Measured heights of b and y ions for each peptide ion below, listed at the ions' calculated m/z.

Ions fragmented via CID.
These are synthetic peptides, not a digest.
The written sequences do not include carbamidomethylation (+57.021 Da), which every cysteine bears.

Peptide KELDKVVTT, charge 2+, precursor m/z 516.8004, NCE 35
-----
m/z = 221.113; rel_int = 421; id = y2,
m/z = 258.145; rel_int = 74; id = b2,
m/z = 320.182; rel_int = 42; id = y3,
m/z = 357.213; rel_int = 42; id = b6^2,
m/z = 371.229; rel_int = 179; id = b3,
m/z = 406.747; rel_int = 231; id = b7^2,
m/z = 419.250; rel_int = 32; id = y4,
m/z = 457.271; rel_int = 988; id = b8^2,
m/z = 486.256; rel_int = 368; id = b4,
m/z = 547.345; rel_int = 221; id = y5,
m/z = 614.351; rel_int = 168; id = b5,
m/z = 662.372; rel_int = 179; id = y6,
m/z = 713.419; rel_int = 284; id = b6,
m/z = 775.456; rel_int = 620; id = y7,
m/z = 812.488; rel_int = 999; id = b7,
m/z = 904.499; rel_int = 789; id = y8,
m/z = 913.535; rel_int = 116; id = b8
-----

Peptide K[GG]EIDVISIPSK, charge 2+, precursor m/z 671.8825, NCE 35
-----
m/z = 234.145; rel_int = 60; id = y2,
m/z = 331.198; rel_int = 999; id = y3,
m/z = 372.188; rel_int = 130; id = b2,
m/z = 444.282; rel_int = 100; id = y4,
m/z = 485.272; rel_int = 250; id = b3,
m/z = 486.292; rel_int = 40; id = y9^2,
m/z = 531.314; rel_int = 310; id = y5,
m/z = 550.814; rel_int = 20; id = y10^2,
m/z = 600.299; rel_int = 80; id = b4,
m/z = 644.398; rel_int = 310; id = y6,
m/z = 699.367; rel_int = 160; id = b5,
m/z = 743.466; rel_int = 120; id = y7,
m/z = 812.451; rel_int = 260; id = b6,
m/z = 858.493; rel_int = 300; id = y8,
m/z = 899.483; rel_int = 90; id = b7,
m/z = 971.577; rel_int = 490; id = y9,
m/z = 1012.567; rel_int = 949; id = b8,
m/z = 1100.620; rel_int = 40; id = y10,
m/z = 1109.620; rel_int = 20; id = b9,
m/z = 1196.652; rel_int = 10; id = b10
-----

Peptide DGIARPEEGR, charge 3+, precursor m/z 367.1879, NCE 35
-----
m/z = 173.056; rel_int = 20; id = b2,
m/z = 286.140; rel_int = 100; id = b3,
m/z = 294.143; rel_int = 30; id = y5^2,
m/z = 361.183; rel_int = 110; id = y3,
m/z = 372.193; rel_int = 50; id = y6^2,
m/z = 407.712; rel_int = 999; id = y7^2,
m/z = 464.254; rel_int = 110; id = y8^2,
m/z = 587.278; rel_int = 10; id = y5
-----

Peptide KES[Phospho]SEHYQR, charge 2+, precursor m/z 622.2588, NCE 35
-----
m/z = 175.119; rel_int = 20; id = y1,
m/z = 256.591; rel_int = 40; id = b4^2,
m/z = 258.145; rel_int = 300; id = b2,
m/z = 302.154; rel_int = 30; id = y4^2,
m/z = 303.178; rel_int = 180; id = y2,
m/z = 410.191; rel_int = 40; id = y6^2,
m/z = 425.143; rel_int = 80; id = b3,
m/z = 466.241; rel_int = 619; id = y3,
m/z = 471.174; rel_int = 40; id = b7^2,
m/z = 493.690; rel_int = 190; id = y7^2,
m/z = 512.175; rel_int = 30; id = b4,
m/z = 535.203; rel_int = 80; id = b8^2,
m/z = 558.211; rel_int = 420; id = y8^2,
m/z = 603.300; rel_int = 999; id = y4,
m/z = 641.218; rel_int = 150; id = b5,
m/z = 732.342; rel_int = 250; id = y5,
m/z = 778.277; rel_int = 170; id = b6,
m/z = 819.374; rel_int = 669; id = y6,
m/z = 941.340; rel_int = 120; id = b7,
m/z = 986.373; rel_int = 270; id = y7,
m/z = 1069.399; rel_int = 190; id = b8,
m/z = 1115.415; rel_int = 60; id = y8
-----

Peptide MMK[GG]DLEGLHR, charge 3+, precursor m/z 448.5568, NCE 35
-----
m/z = 156.593; rel_int = 50; id = y2^2,
m/z = 175.119; rel_int = 80; id = y1,
m/z = 213.135; rel_int = 30; id = y3^2,
m/z = 241.645; rel_int = 200; id = y4^2,
m/z = 263.088; rel_int = 80; id = b2,
m/z = 306.167; rel_int = 60; id = y5^2,
m/z = 310.630; rel_int = 10; id = b4^2,
m/z = 312.178; rel_int = 220; id = y2,
m/z = 362.709; rel_int = 310; id = y6^2,
m/z = 367.172; rel_int = 40; id = b5^2,
m/z = 420.222; rel_int = 190; id = y7^2,
m/z = 425.262; rel_int = 80; id = y3,
m/z = 431.694; rel_int = 50; id = b6^2,
m/z = 460.204; rel_int = 10; id = b7^2,
m/z = 482.283; rel_int = 569; id = y4,
m/z = 505.226; rel_int = 70; id = b3,
m/z = 516.746; rel_int = 50; id = b8^2,
m/z = 541.291; rel_int = 999; id = y8^2,
m/z = 585.276; rel_int = 70; id = b9^2,
m/z = 606.811; rel_int = 899; id = y9^2,
m/z = 611.326; rel_int = 140; id = y5,
m/z = 620.253; rel_int = 170; id = b4,
m/z = 724.410; rel_int = 20; id = y6,
m/z = 733.337; rel_int = 70; id = b5,
m/z = 839.437; rel_int = 20; id = y7,
m/z = 862.380; rel_int = 50; id = b6,
m/z = 919.401; rel_int = 10; id = b7
-----

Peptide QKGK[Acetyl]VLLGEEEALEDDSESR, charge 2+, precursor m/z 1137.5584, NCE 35
-----
m/z = 391.194; rel_int = 10; id = y3,
m/z = 478.226; rel_int = 470; id = y4,
m/z = 484.288; rel_int = 20; id = b4,
m/z = 575.747; rel_int = 30; id = y10^2,
m/z = 583.356; rel_int = 20; id = b5,
m/z = 593.253; rel_int = 549; id = y5,
m/z = 662.859; rel_int = 10; id = b12^2,
m/z = 696.440; rel_int = 30; id = b6,
m/z = 708.279; rel_int = 380; id = y6,
m/z = 809.524; rel_int = 80; id = b7,
m/z = 837.322; rel_int = 350; id = y7,
m/z = 866.546; rel_int = 20; id = b8,
m/z = 895.918; rel_int = 20; id = y16^2,
m/z = 898.949; rel_int = 10; id = b16^2,
m/z = 942.465; rel_int = 20; id = b17^2,
m/z = 950.406; rel_int = 290; id = y8,
m/z = 980.971; rel_int = 30; id = y17^2,
m/z = 995.588; rel_int = 40; id = b9,
m/z = 1006.987; rel_int = 10; id = b18^2,
m/z = 1009.482; rel_int = 130; id = y18^2,
m/z = 1021.443; rel_int = 330; id = y9,
m/z = 1050.503; rel_int = 10; id = b19^2,
m/z = 1073.529; rel_int = 160; id = y19^2,
m/z = 1124.631; rel_int = 30; id = b10,
m/z = 1150.486; rel_int = 180; id = y10,
m/z = 1253.674; rel_int = 50; id = b11,
m/z = 1279.528; rel_int = 280; id = y11,
m/z = 1324.711; rel_int = 30; id = b12,
m/z = 1408.571; rel_int = 100; id = y12,
m/z = 1437.795; rel_int = 60; id = b13,
m/z = 1465.593; rel_int = 999; id = y13,
m/z = 1566.837; rel_int = 50; id = b14,
m/z = 1578.677; rel_int = 370; id = y14,
m/z = 1681.864; rel_int = 60; id = b15,
m/z = 1691.761; rel_int = 310; id = y15,
m/z = 1790.829; rel_int = 130; id = y16,
m/z = 1796.891; rel_int = 50; id = b16
-----